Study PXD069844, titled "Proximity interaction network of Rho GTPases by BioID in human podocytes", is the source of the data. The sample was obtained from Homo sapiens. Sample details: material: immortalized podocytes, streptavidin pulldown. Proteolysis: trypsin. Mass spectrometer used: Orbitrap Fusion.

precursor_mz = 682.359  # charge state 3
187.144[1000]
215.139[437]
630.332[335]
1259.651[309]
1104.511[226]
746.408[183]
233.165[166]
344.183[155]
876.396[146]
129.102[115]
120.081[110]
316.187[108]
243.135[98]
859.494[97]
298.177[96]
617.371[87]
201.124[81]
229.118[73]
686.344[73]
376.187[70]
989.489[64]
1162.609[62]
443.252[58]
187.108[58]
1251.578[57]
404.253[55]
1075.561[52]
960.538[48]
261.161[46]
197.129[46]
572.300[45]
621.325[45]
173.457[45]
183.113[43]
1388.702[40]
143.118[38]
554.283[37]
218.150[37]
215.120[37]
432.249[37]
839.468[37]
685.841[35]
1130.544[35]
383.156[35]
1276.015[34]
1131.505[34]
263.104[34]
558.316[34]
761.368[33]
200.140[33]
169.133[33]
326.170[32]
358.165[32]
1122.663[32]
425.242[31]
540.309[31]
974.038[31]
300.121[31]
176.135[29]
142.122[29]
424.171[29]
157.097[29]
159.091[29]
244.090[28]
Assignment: TITLEVEPSDTIENVK[Carboxymethyl]AK, favoured
Marked peaks:
187.144 a2
215.139 b2
630.332 y11++
1259.651 y11
746.408 y6
344.183 internal TLE
129.102 y1-H2O
316.187 b3
243.135 internal LE
859.494 y7
298.177 b3-H2O
617.371 y5
201.124 y2-NH3
229.118 internal EV
686.344 y12-NH3++
1162.609 y10
443.252 internal TLEV
404.253 y3
1075.561 y9
960.538 y8
197.129 b2-H2O
621.325 y11-H2O++
1388.702 y12
218.150 y2
685.841 y12-H2O++
558.316 b5
200.140 y2-H2O
326.170 internal VEP
358.165 internal EVE
540.309 b5-H2O
300.121 internal PSD